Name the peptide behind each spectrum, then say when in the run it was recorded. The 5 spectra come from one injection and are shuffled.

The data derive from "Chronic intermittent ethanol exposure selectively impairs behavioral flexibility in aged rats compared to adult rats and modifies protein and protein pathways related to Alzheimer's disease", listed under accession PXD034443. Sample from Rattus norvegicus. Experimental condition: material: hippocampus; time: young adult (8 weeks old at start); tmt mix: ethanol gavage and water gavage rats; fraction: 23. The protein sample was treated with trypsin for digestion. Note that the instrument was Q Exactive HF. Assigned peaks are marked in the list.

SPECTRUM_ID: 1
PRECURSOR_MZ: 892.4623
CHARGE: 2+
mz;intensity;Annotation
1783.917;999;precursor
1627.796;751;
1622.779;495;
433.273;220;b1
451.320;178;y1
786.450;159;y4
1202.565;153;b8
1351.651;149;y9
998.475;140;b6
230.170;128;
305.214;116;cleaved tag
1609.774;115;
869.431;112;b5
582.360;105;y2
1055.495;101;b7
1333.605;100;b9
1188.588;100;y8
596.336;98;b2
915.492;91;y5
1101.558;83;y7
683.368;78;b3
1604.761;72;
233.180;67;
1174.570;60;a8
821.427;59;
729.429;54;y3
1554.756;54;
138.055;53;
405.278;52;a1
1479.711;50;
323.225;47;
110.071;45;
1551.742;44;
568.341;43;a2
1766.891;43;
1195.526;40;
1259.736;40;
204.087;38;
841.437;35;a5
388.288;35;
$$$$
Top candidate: [+304.2071]-QYSGEEGFMK[+304.2071]
Posterior probability: 0.99
Lower-ranked matches: nothing close
RT: 53.8 min

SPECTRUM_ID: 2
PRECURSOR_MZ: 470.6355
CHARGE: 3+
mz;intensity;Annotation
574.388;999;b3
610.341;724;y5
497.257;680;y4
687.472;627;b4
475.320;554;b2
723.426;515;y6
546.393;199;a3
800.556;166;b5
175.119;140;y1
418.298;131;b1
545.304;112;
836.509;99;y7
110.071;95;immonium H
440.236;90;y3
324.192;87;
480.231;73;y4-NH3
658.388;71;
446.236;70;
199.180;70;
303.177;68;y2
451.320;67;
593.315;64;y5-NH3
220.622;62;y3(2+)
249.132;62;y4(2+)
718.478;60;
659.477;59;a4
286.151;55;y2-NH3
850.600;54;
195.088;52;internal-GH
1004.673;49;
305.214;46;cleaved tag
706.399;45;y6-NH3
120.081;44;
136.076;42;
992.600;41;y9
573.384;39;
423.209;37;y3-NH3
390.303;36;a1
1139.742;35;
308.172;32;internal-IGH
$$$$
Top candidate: [+304.2071]-IGVILIGHQR
Posterior probability: 0.99
Lower-ranked matches: nothing close
RT: 59.5 min

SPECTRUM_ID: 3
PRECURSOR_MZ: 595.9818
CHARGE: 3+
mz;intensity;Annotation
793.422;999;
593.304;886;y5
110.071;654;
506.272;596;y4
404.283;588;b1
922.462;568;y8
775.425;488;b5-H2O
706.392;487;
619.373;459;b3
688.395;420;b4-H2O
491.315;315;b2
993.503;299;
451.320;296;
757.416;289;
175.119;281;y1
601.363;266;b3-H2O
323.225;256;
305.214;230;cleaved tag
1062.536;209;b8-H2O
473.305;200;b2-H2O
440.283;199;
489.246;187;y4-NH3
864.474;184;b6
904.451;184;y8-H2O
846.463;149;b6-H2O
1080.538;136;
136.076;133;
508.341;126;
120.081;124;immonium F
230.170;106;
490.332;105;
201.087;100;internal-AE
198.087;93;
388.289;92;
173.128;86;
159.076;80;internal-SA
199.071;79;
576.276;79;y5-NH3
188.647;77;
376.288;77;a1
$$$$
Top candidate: [+304.2071]-VSQSSAESLSPSFR
Posterior probability: 0.99
Lower-ranked matches: nothing close
RT: 52.8 min

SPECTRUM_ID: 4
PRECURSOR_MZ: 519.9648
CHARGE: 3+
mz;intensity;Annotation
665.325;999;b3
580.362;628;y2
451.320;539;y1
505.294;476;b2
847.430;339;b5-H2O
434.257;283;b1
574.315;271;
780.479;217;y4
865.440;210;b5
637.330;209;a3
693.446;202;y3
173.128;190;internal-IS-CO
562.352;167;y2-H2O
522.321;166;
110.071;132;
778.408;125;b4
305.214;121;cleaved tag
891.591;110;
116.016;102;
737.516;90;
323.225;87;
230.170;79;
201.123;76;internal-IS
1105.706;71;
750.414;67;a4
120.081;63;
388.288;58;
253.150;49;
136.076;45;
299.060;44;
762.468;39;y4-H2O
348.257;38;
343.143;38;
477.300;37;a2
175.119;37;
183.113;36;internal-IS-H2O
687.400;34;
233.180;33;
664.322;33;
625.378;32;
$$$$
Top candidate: [+304.2071]-EAC[+57.0215]ISLEK[+304.2071]
Posterior probability: 0.99
Lower-ranked matches: nothing close
RT: 55.6 min

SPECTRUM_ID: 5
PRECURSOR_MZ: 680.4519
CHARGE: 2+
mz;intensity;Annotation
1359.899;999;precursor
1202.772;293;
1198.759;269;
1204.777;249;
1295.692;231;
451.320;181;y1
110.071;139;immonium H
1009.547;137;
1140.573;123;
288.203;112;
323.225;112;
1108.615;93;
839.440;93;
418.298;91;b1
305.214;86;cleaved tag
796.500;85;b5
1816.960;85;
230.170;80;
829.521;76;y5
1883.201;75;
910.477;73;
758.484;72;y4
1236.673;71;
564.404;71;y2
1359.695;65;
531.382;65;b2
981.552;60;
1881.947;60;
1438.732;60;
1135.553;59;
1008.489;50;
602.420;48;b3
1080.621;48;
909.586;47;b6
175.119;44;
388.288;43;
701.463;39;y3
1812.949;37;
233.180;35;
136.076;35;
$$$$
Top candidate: [+304.2071]-LLAGHLK[+304.2071]
Posterior probability: 0.99
Lower-ranked matches: nothing close
RT: 50.5 min